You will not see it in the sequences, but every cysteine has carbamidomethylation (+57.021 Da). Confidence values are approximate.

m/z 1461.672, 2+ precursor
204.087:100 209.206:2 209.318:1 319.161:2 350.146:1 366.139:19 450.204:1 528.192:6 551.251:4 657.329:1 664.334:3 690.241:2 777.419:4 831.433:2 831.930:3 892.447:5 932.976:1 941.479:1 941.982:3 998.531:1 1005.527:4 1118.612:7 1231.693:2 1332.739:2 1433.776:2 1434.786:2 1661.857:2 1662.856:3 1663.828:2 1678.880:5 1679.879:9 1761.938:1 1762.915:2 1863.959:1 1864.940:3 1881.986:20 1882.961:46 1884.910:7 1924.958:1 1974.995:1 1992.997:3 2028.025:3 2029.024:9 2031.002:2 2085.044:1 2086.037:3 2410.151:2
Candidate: MN[Glycan:HexNAc3Hex3Fuc1]TTILLDIITMGDK selected as M+2
Certainty: strong, 90%
Modifications: an N-glycan of composition HexNAc3Hex3Fuc1 on N2
Chemical formula: C120H206N20O58S2
Theoretical neutral mass: 2919.3226 Da
Source protein: Uncharacterized protein (PSYICH_LOCUS2983, A0A9P0CMK9)
Residues: 42-56
Species: Psylliodes chrysocephalus
Neutral mass: 2921.329 Da (M+2 peak)
Stretches of unproven order: M1-N2, G13-K15
Annotation: 204.087 [ox HexNAc] | 319.161 [y3] | 366.139 [ox HexHexNAc] | 450.204 [y4] | 528.192 [ox Hex2HexNAc] | 551.251 [y5] | 657.329 [b6-NH3] | 664.334 [y6] | 777.419 [y7] | 892.447 [y8] | 941.479 [Y1++] | 941.982 [Y1++ 13C] | 998.531 [b9-NH3] | 1005.527 [y9] | 1118.612 [y10] | 1231.693 [y11] | 1332.739 [y12] | 1433.776 [y13] | 1434.786 [y13 13C] | 1678.880 [Y0] | 1679.879 [Y0 13C] | 2028.025 [Y1+Fuc] | 2029.024 [Y1+Fuc 13C] | 2085.044 [Y2] | 2086.037 [Y2 13C]

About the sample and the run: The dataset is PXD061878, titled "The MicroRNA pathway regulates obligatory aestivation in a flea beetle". The sample was obtained from Psylliodes chrysocephalus. The sample: material: whole body, adult females (pool of 4). Digestion enzyme: trypsin. Measured on Q Exactive (HCD).